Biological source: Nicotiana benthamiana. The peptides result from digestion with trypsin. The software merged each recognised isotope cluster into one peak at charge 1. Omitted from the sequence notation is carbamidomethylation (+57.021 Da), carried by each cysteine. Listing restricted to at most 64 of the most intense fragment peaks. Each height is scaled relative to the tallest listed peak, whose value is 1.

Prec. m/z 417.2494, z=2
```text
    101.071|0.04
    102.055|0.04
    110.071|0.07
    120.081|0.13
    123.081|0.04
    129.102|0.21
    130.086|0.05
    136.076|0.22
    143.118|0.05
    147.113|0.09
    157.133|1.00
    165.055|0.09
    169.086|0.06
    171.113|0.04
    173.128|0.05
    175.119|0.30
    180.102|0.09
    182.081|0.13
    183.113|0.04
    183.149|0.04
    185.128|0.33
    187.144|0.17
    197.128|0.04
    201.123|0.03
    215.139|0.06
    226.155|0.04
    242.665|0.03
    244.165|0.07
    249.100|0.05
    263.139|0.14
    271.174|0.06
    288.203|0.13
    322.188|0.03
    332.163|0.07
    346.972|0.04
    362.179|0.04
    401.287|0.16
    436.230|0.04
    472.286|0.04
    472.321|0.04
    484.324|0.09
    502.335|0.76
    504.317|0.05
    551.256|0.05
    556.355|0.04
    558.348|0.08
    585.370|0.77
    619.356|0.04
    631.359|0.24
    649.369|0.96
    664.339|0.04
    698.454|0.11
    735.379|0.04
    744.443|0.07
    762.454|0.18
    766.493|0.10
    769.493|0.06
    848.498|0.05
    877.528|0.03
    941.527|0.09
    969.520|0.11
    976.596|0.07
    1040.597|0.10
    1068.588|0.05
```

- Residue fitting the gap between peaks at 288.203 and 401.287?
  The residue matching the gap of 113.084 is leucine or isoleucine (L/I), residue mass 113.084.

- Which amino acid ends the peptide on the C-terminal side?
  It is arginine (R).

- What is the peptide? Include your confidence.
  ALM[+15.9949]TLLR
Confidence in the match: 99%
Other candidates: n/a

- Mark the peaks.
  157.133 a2, 175.119 y1, 185.128 b2, 187.144 int(TL-CO), 197.128 int(TL-H2O), 215.139 int(TL), 242.665 y4-H2O 2+, 271.174 y2-NH3, 288.203 y2, 332.163 b3, 401.287 y3, 484.324 y4-H2O, 502.335 y4, 585.370 y5-CH4SO, 631.359 y5-H2O, 649.369 y5, 698.454 y6-CH4SO, 744.443 y6-H2O, 762.454 y6